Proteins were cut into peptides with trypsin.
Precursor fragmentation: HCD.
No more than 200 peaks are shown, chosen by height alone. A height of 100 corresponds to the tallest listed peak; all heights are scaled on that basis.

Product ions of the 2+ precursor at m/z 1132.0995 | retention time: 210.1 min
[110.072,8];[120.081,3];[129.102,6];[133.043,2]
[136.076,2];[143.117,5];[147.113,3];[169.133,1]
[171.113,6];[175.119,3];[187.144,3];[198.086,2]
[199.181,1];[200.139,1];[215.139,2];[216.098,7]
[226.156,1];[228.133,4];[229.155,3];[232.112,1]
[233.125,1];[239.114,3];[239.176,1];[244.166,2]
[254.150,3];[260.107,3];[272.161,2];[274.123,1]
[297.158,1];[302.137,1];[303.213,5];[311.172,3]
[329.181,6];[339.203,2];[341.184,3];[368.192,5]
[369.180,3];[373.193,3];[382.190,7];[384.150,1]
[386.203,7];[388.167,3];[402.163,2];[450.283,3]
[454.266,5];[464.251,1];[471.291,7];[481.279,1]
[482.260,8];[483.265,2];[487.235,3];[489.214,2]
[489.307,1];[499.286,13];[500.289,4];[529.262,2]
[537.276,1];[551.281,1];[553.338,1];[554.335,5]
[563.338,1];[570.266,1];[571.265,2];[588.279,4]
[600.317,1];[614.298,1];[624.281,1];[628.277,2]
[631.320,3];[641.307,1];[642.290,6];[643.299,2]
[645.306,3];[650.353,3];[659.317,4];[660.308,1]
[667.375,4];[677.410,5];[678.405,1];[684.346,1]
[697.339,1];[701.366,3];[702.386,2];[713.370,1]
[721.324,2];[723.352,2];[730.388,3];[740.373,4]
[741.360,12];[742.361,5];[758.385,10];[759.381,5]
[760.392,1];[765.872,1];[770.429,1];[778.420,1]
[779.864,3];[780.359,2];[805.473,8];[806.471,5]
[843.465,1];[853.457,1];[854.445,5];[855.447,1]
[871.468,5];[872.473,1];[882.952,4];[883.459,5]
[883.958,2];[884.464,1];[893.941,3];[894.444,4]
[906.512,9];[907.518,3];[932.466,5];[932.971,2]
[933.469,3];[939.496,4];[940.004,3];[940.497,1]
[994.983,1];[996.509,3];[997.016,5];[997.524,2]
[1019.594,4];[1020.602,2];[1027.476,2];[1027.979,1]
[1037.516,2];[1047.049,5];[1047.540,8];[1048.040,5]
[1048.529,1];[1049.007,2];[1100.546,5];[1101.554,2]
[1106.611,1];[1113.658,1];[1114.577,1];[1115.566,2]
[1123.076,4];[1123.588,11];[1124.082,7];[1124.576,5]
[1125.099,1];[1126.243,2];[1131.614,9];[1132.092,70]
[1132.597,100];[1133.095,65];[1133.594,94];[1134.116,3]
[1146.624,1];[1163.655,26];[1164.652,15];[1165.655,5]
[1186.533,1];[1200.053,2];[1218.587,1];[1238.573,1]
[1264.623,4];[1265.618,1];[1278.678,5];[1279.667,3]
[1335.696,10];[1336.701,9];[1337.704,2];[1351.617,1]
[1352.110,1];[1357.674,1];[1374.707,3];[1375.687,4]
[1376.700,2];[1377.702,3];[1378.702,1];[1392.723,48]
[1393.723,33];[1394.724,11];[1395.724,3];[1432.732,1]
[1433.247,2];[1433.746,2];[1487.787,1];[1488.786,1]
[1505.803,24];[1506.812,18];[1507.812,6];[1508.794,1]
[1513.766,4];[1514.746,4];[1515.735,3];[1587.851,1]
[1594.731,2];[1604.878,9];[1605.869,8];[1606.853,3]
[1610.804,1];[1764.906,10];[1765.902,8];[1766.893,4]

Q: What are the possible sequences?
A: GITNLC[Carbamidomethyl]VIGGDGSLTGANLFRK, firm, 99%

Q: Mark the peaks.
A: 1132.597 = precursor²⁺ isotope; 1133.594 = precursor²⁺ 3rd isotope; 1132.092 = precursor²⁺; 1133.095 = precursor²⁺ 2nd isotope; 1392.723 = y14; 1393.723 = y14 isotope; 1163.655 = y11; 1505.803 = y15; 1506.812 = y15 isotope; 1164.652 = y11 isotope; 499.286 = b5; 741.360 = b7-NH3; 1394.724 = y14 2nd isotope; 1123.588 = precursor-NH3²⁺; 1335.696 = y13; 758.385 = b7; 1764.906 = y17; 1336.701 = y13 isotope; 1604.878 = y16; 906.512 = y8; 805.473 = y7; 482.260 = b5-NH3; 1605.869 = y16 isotope; 1765.902 = y17 isotope; 1124.082 = precursor-NH3²⁺ isotope; 216.098 = int. TN; 386.203 = b4; 471.291 = a5; 642.290 = b6-NH3; 129.102 = y1-H2O; 329.181 = int. ITN; 1507.812 = y15 2nd isotope; 171.113 = b2; 1047.049 = y20²⁺; 677.410 = y5; 368.192 = b4-H2O; 1278.678 = y12; 883.459 = y17²⁺ isotope; 742.361 = b7-NH3 isotope; 997.016 = y19²⁺ isotope; 303.213 = y2; 143.117 = a2; 806.471 = y7 isotope; 854.445 = b8-NH3; 1165.655 = y11 2nd isotope; 1124.576 = precursor-NH3²⁺ 2nd isotope; 871.468 = b8; 1100.546 = b11; 939.496 = y18²⁺; 882.952 = y17²⁺; 1019.594 = y9; 659.317 = b6; 1123.076 = precursor-H2O²⁺; 1766.893 = y17 2nd isotope; 1375.687 = y14-NH3; 500.289 = b5 isotope; 228.133 = int. NL; 740.373 = b7-H2O; 120.081 = imm. F; 730.388 = a7; 907.518 = y8 isotope; 940.004 = y18²⁺ isotope; 450.283 = y3; 996.509 = y19²⁺; 369.180 = b4-NH3; 388.167 = int. NLC[Carbamidomethyl]; 1374.707 = y14-H2O; 1377.702 = y14-NH3 2nd isotope; 187.144 = int. IT-CO; 147.113 = y1; 631.320 = a6; 487.235 = int. NLC[Carbamidomethyl]V; 254.150 = b3-H2O; 373.193 = int. LC[Carbamidomethyl]V; 260.107 = int. C[Carbamidomethyl]V; 311.172 = int. ITN-H2O; 1395.724 = y14 3rd isotope; 489.214 = int. TNLC[Carbamidomethyl]; 1337.704 = y13 2nd isotope; 483.265 = b5-NH3 isotope; 997.524 = y19²⁺ 2nd isotope; 272.161 = b3; 883.958 = y17²⁺ 2nd isotope; 643.299 = b6-NH3 isotope; 1020.602 = y9 isotope; 244.166 = a3; 133.043 = imm. C(cam); 1101.554 = b11 isotope; 1376.700 = y14-NH3 isotope; 215.139 = int. IT; 198.086 = int. TN-H2O; 1378.702 = y14-NH3 3rd isotope; 1488.786 = y15-NH3; 1587.851 = y16-NH3; 1487.787 = y15-H2O; 872.473 = b8 isotope; 200.139 = int. NL-CO; 855.447 = b8-NH3 isotope; 1146.624 = y11-NH3; 274.123 = int. LC[Carbamidomethyl]; 1357.674 = b14; 481.279 = b5-H2O; 853.457 = b8-H2O; 884.464 = y17²⁺ 3rd isotope; 641.307 = b6-H2O; 232.112 = int. C[Carbamidomethyl]V-CO

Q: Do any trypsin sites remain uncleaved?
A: Yes; the enzyme missed 1, after R21.

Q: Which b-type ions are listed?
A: b2, b3, b4, b5, b6, b7, b8, b11 and b14.

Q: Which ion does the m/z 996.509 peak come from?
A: m/z 996.509 is assigned as y19²⁺, that is, the last 19 residues (NLCVIGGDGSLTGANLFRK), charge 2+.

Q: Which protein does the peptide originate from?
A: ATP-dependent 6-phosphofructokinase, platelet type (PFKP, Q01813), residues 118 to 139.